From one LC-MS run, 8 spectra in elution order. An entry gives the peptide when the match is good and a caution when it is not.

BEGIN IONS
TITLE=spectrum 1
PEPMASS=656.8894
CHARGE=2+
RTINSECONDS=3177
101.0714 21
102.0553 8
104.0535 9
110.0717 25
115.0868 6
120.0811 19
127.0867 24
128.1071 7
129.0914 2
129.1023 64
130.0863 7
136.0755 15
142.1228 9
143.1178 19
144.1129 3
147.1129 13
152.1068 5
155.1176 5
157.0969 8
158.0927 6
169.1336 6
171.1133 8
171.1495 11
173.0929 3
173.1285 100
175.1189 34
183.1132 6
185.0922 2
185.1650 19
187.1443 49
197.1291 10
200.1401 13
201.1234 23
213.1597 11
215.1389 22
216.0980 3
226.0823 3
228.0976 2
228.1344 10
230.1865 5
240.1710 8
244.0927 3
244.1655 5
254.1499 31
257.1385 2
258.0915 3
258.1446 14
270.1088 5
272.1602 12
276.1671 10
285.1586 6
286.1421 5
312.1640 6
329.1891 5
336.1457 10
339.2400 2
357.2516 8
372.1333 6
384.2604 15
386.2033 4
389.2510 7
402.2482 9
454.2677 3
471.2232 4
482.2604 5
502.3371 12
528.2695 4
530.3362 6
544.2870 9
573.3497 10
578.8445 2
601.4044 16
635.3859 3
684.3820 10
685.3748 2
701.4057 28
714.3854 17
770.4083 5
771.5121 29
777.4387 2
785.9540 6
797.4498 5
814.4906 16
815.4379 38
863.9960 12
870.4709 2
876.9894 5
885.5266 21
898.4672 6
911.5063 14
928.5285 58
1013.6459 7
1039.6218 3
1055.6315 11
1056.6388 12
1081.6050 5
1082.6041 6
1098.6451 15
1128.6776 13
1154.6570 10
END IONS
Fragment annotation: y1 175.1189, y3 402.2482, y4 573.3497, y5 701.4057, y6 814.4906, y7 928.5285, y9 1098.6451, b2 215.1389, b3 272.1602, y1-17 158.0927, y5-17 684.3820, y7-17 911.5063, y9-17 1081.6050, b2-18 197.1291, b3-18 254.1499, b5-17 482.2604, a2 187.1443, a3 244.1655, internal-GIN 285.1586, internal-TGIN 386.2033, imm(Q) 101.0714, y9-17+i 1082.6041
Suggested sequence: LTGINIQK[Carbamyl]NIR, strong
Theoretical neutral mass: 1311.7623 Da
Error: +1.5 ppm
Measured neutral mass: 1311.764 Da
Residues the ladder does not order: L1-T2, N9-I10

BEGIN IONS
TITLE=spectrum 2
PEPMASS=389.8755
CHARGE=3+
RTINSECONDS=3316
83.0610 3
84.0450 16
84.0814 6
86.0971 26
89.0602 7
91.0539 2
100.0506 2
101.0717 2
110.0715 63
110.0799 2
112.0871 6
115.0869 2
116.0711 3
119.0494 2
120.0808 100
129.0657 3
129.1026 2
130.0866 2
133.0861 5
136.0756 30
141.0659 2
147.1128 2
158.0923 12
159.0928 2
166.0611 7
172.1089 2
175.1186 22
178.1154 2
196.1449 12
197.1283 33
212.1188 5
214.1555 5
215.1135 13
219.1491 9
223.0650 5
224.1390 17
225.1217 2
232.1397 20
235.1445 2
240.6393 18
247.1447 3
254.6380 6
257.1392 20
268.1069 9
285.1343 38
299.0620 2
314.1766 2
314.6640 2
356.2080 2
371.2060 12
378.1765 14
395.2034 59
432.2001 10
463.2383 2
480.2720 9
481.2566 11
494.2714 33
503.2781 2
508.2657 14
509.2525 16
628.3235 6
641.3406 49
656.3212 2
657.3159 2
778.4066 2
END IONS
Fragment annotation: y1 175.1186, y2 232.1397, y3 395.2034, y4 494.2714, y5 641.3406, y6 778.4066, y7^2 463.2383, y1-17 158.0923, y2-17 215.1135, y3-17 378.1765, b2-18 224.1390, b2-17 225.1217, b3-18 371.2060, b4-18 508.2657, b4-17 509.2525, b4-18^2 254.6380, b5-17 656.3212, a1 101.0717, a2 214.1555, internal-FV-28 219.1491, internal-FV 247.1447, internal-FH-28 257.1392, internal-FH 285.1343, internal-FHF 432.2001, imm(Q-17) 84.0450, imm(L/I) 86.0971, imm(H) 110.0715, imm(R-17) 112.0871, imm(F) 120.0808, imm(Y) 136.0756
Suggested sequence: QLFHFVYGR isolated at M+1, very strong
Theoretical neutral mass: 1165.6033 Da
Measured neutral mass: 1166.605 Da (M+1 peak)
Residues the ladder does not order: Q1-L2

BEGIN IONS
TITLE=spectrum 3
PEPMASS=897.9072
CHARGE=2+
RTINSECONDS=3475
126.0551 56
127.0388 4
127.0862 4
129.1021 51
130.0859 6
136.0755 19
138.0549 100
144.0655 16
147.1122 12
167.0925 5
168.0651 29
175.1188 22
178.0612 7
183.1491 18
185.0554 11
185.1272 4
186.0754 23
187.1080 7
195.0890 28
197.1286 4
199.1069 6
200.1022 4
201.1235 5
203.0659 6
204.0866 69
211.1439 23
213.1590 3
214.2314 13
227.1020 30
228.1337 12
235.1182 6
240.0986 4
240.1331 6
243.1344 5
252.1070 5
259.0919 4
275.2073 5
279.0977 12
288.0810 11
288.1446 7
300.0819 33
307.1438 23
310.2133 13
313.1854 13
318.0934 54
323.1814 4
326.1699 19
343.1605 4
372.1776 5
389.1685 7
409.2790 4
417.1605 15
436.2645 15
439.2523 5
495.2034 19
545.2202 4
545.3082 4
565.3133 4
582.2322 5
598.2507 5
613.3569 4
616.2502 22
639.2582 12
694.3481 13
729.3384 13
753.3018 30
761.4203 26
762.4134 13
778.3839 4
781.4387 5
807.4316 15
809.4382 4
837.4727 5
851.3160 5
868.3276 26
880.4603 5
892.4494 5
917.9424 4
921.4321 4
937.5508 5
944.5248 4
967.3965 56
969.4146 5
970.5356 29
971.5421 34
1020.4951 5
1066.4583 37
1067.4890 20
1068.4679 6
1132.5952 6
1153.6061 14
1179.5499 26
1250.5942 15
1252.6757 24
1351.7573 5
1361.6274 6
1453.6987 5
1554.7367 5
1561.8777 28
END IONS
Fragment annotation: y1 147.1122, y2 307.1438, y4 495.2034, y5 582.2322, y6 639.2582, y7 753.3018, y8 868.3276, y9 967.3965, y10 1066.4583, y11 1179.5499, y12 1250.5942, b2 203.0659, b3 318.0934, b4 417.1605, b5 545.2202, b6 616.2502, b7 729.3384, y1-18 129.1021, y1-17 130.0859, y13-17 1361.6274, b2-18 185.0554, b3-18 300.0819, b6-18 598.2507, a4 389.1685, internal-QAL 313.1854, internal-DVQ 343.1605
Suggested sequence: DSDVQALVVDNGSGMC[Carbamidomethyl]K, very strong
Theoretical neutral mass: 1793.7924 Da
Error: +4.1 ppm
Measured neutral mass: 1793.800 Da
Cleavage: one end was not made by the enzyme
Residues the ladder does not order: D1-S2, G14-M15

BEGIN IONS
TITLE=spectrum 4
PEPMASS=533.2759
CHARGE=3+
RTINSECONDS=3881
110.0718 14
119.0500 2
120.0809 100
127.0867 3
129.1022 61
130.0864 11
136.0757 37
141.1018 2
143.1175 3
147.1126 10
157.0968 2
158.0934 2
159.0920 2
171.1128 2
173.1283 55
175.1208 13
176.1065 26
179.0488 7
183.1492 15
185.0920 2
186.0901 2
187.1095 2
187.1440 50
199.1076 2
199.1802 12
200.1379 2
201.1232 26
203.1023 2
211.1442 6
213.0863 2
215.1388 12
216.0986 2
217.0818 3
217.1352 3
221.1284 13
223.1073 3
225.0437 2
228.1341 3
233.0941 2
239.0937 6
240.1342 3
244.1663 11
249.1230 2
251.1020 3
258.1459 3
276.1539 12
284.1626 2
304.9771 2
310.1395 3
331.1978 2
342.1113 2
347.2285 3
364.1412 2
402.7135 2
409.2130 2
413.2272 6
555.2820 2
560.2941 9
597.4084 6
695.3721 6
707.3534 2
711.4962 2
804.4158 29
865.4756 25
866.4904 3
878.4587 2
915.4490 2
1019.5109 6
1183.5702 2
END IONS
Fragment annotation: y1 175.1208, y3 413.2272, y4 560.2941, y5 707.3534, y6 804.4158, y6^2 402.7135, y8 1019.5109, b2 215.1388, y1-17 158.0934, y7-17 915.4490, b3-18 284.1626, a2 187.1440, internal-LS-28 173.1283, internal-LS 201.1232, internal-SQ 216.0986, internal-FT-28 221.1284, internal-YS-28 223.1073, internal-YS-18 233.0941, internal-FT 249.1230, internal-YS 251.1020, imm(H) 110.0718, imm(F) 120.0809, imm(Y) 136.0757
Suggested sequence: TLSLYSQPFFTHR isolated at M+1, very strong
Theoretical neutral mass: 1595.8096 Da
Measured neutral mass: 1596.806 Da (M+1 peak)
Residues the ladder does not order: T1-L2, S3-Y5, S6-Q7, T11-H12

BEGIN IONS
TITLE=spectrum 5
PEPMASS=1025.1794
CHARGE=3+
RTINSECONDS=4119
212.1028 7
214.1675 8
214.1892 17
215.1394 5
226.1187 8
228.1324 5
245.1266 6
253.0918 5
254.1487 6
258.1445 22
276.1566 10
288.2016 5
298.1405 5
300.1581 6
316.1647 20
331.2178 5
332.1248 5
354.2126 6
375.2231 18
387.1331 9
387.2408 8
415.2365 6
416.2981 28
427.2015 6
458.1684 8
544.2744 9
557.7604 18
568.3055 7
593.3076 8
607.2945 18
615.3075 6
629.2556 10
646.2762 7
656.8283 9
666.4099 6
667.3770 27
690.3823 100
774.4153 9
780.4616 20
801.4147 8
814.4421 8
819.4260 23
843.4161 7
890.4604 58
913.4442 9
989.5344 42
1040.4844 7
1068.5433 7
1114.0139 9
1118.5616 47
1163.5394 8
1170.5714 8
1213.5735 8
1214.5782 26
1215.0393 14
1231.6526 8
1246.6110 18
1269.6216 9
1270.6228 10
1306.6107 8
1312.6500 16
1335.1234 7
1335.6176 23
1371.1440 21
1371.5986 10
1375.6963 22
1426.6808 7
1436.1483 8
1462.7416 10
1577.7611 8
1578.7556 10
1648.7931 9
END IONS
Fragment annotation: y2 276.1566, y3 375.2231, y6 690.3823, y7 819.4260, y8 890.4604, y9 989.5344, y10 1118.5616, y11 1231.6526, y13 1375.6963, y14 1462.7416, y15 1577.7611, y16 1648.7931, b6 646.2762, b10^2 557.7604, b11 1213.5735, b11^2 607.2945, b12 1312.6500, b12^2 656.8283, y2-18 258.1445, y7-18 801.4147, b6-17 629.2556, b18-17^2 913.4442, internal-PQ 226.1187, internal-PF 245.1266, internal-AEP 298.1405, internal-PFA 316.1647, internal-PQK 354.2126, internal-PFAV 415.2365, internal-PFAVE 544.2744, internal-PQKDV 568.3055, internal-PQKDVV 667.3770, y15+i 1578.7556
Suggested sequence: TGSNDK[Carbamyl]PQKDVVIADSGSLEVAEPFAVEK, moderate; or TGSNDKPQK[Carbamyl]DVVIADSGSLEVAEPFAVEK, very weak
Measured neutral mass: 3072.516 Da

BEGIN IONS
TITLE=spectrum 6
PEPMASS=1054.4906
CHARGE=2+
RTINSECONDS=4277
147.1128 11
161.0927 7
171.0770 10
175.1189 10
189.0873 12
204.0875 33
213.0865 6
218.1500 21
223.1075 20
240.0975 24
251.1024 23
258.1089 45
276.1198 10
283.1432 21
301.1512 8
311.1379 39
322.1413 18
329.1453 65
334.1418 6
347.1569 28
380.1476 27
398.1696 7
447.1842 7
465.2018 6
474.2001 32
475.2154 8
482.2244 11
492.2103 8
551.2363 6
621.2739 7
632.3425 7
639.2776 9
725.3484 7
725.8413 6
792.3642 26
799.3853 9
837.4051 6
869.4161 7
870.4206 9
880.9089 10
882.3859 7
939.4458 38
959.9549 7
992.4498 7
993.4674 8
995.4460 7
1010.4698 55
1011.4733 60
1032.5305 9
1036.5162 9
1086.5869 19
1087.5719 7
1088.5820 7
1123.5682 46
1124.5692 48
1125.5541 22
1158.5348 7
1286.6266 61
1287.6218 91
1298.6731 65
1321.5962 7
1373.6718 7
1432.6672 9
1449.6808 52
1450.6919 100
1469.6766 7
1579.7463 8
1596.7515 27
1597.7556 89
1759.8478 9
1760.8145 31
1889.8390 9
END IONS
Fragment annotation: y1 147.1128, y2 218.1500, y5 632.3425, y6 792.3642, y7 939.4458, y8 1010.4698, y9 1123.5682, y10 1286.6266, y11 1449.6808, y11^2 725.3484, y12 1596.7515, y13 1759.8478, b2 189.0873, b3 276.1198, b4 347.1569, y8-18 992.4498, y11-17 1432.6672, y12-17 1579.7463, b2-18 171.0770, b3-18 258.1089, b4-18 329.1453, b5-18 492.2103, b6-18 639.2776, a2 161.0927, internal-SAY 322.1413, internal-YFY 474.2001, y8+i 1011.4733, y9+i 1124.5692, y10+i 1287.6218, y11+i 1450.6919, y12+i 1597.7556
Suggested sequence: STSAYFYYLAFC[Carbamidomethyl]REEAK isolated at M+2, very strong
Theoretical neutral mass: 2104.9564 Da
Measured neutral mass: 2106.967 Da (M+2 peak)
Residues the ladder does not order: S1-T2, R13-E15

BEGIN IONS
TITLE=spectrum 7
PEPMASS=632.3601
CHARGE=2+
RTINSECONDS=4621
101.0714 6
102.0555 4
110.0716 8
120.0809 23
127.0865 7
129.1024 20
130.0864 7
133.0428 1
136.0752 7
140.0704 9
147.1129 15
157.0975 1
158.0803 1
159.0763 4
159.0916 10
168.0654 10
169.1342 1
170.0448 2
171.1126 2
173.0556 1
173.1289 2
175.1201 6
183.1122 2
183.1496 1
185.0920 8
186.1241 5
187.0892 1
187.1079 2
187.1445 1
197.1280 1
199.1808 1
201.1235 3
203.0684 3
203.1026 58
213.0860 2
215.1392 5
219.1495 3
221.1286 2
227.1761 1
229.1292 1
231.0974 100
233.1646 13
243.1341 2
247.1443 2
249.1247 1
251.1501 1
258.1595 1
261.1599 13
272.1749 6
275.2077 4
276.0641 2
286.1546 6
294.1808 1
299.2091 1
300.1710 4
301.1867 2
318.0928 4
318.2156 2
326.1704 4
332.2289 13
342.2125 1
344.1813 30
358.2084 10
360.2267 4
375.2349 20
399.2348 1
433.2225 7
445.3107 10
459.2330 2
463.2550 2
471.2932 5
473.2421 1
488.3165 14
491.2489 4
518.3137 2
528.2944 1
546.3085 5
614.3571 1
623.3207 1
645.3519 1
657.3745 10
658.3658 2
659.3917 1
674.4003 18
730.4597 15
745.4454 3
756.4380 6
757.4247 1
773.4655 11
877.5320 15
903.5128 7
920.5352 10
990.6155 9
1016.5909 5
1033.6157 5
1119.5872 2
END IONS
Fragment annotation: y1 147.1129, y2 318.2156, y3 375.2349, y4 488.3165, y5 674.4003, y6 773.4655, y7 920.5352, y8 1033.6157, b2 231.0974, b3 344.1813, b4 491.2489, y1-18 129.1024, y1-17 130.0864, y2-17 301.1867, y3-17 358.2084, y4-17 471.2932, y5-17 657.3745, y6-17 756.4380, y7-17 903.5128, y8-17 1016.5909, b2-18 213.0860, b3-18 326.1704, b4-18 473.2421, a2 203.1026, a4 463.2550, internal-IG 171.1126, internal-EL-28 215.1392, internal-FV-28 219.1495, internal-GK[Carbamyl] 229.1292, internal-LF-28 233.1646, internal-EL 243.1341, internal-FV 247.1443, internal-VW-28 258.1595, internal-LF 261.1599, internal-WI-28 272.1749, internal-VW 286.1546, internal-WI 300.1710, internal-IGK[Carbamyl] 342.2125, internal-LFV 360.2267, internal-FVW 433.2225, internal-WIGK[Carbamyl] 528.2944, internal-LFVW 546.3085, imm(E) 102.0555, imm(F) 120.0809, imm(W) 159.0916
Suggested sequence: TELFVWIGK[Carbamyl]K, strong
Theoretical neutral mass: 1262.7023 Da
Error: +2.6 ppm
Measured neutral mass: 1262.706 Da
Residues the ladder does not order: T1-E2

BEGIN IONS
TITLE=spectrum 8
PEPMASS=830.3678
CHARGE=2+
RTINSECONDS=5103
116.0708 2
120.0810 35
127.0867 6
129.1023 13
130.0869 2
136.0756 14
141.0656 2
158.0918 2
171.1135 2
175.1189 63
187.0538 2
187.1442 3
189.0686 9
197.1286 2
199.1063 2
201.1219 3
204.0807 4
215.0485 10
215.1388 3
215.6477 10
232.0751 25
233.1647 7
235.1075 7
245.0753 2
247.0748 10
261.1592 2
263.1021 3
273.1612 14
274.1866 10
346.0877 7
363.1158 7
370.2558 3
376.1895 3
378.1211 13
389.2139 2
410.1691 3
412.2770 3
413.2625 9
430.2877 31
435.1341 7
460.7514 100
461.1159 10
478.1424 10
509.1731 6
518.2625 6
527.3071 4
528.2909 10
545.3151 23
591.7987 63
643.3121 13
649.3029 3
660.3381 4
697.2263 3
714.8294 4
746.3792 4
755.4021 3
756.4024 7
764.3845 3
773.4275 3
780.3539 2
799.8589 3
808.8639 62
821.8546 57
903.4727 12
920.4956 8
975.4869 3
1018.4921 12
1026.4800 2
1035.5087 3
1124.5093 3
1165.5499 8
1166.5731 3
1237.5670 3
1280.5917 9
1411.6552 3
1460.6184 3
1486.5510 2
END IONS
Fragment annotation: y1 175.1189, y3 430.2877, y4 545.3151, y5 660.3381, y6 773.4275, y7 920.4956, y7^2 460.7514, y8^2 518.2625, y9^2 591.7987, y11^2 714.8294, y12^2 780.3539, b2 232.0751, b3 363.1158, b4 478.1424, y1-17 158.0918, y3-18 412.2770, y3-17 413.2625, y4-18 527.3071, y4-17 528.2909, y5-17 643.3121, y6-17 756.4024, y7-17 903.4727, y8-17 1018.4921, y10-17 1280.5917, a2 204.0807, precursor-17^2 821.8546, internal-FL-28 233.1647, internal-DF-28 235.1075, internal-MD 247.0748, internal-FL 261.1592, internal-DF 263.1021, internal-DFL 376.1895, internal-FDF 410.1691, internal-MDFD 509.1731, imm(F) 120.0810
Suggested sequence: [Carbamyl]-GMMDFDFLDDVRR, moderate
Measured neutral mass: 1658.721 Da

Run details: In terms of species, the sample is from Dreissena polymorpha. The proteins had been digested by trypsin. Instrument: Q Exactive HF.